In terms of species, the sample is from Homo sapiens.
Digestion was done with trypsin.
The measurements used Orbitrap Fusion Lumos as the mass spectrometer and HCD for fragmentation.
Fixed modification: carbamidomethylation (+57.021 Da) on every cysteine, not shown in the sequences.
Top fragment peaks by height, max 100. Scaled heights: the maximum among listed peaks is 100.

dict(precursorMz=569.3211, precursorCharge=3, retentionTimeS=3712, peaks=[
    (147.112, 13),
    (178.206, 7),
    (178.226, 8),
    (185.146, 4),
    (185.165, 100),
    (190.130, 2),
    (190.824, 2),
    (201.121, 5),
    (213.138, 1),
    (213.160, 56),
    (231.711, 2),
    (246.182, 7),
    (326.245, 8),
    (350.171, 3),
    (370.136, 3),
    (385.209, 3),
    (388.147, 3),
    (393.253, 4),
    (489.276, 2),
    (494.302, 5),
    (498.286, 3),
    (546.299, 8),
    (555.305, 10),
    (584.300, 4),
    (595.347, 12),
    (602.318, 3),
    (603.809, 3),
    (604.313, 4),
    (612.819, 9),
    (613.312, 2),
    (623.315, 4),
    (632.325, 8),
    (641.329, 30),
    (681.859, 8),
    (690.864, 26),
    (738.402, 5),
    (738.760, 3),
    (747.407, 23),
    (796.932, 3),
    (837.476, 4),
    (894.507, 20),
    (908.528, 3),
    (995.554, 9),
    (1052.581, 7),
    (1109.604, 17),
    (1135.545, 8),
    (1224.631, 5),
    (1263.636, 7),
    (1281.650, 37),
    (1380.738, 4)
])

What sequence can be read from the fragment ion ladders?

In neutral form, the 3+ precursor at m/z 569.3211 has a mass of 1704.941 Da.

y ladder from the C-terminus, baseline water + proton = 19.018:
y1 147.112: +128.094 = K
y2 246.182: +99.070 = V
y3 393.253: +147.071 = F
y4 494.302: +101.049 = T
y5 595.347: +101.045 = T
y? 837.476: +242.129 = perhaps E + L/I, or K + N (order unknown)
y? 894.507: +57.031 = G
y? 995.554: +101.047 = T
y? 1052.581: +57.027 = G
y? 1109.604: +57.023 = G
y? 1224.631: +115.027 = D
y? 1281.650: +57.019 = G
y? 1380.738: +99.088 = V
Remainder from the last y ion to MH+: 325.21 = a gap, not read here

b ions in order from the N-terminus, measured from a proton (1.007):
b2 213.160: +212.153 = perhaps L/I + V (order unknown)
b3 326.245: +113.085 = L/I

Sequence with mass gaps: <gap 212.153>LVGDGGTG<gap 242.129>TTFVK. I and L are not distinguished.

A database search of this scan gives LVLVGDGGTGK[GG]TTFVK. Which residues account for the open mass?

212.153 = LV (calculated 212.152)
242.129 = K[GG] (calculated 242.138)
The peptide's calculated mass is 1704.941 Da.

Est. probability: 0.99
Assigned peaks:
* 147.112 = y1
* 185.165 = a2
* 213.160 = b2
* 246.182 = y2
* 326.245 = b3
* 350.171 = internal TTF
* 385.209 = internal LVGD
* 393.253 = y3
* 489.276 = y8-H2O 2+
* 494.302 = y4
* 498.286 = y8 2+
* 546.299 = y10-H2O 2+
* 555.305 = y10 2+
* 595.347 = y5
* 603.809 = y11-H2O 2+
* 604.313 = y11-NH3 2+
* 612.819 = y11 2+
* 632.325 = y12-H2O 2+
* 641.329 = y12 2+
* 681.859 = y13-H2O 2+
* 690.864 = y13 2+
* 738.402 = y14-H2O 2+
* 747.407 = y14 2+
* 796.932 = y15 2+
* 837.476 = y6
* 894.507 = y7
* 995.554 = y8
* 1052.581 = y9
* 1109.604 = y10
* 1224.631 = y11
* 1263.636 = y12-H2O
* 1281.650 = y12
* 1380.738 = y13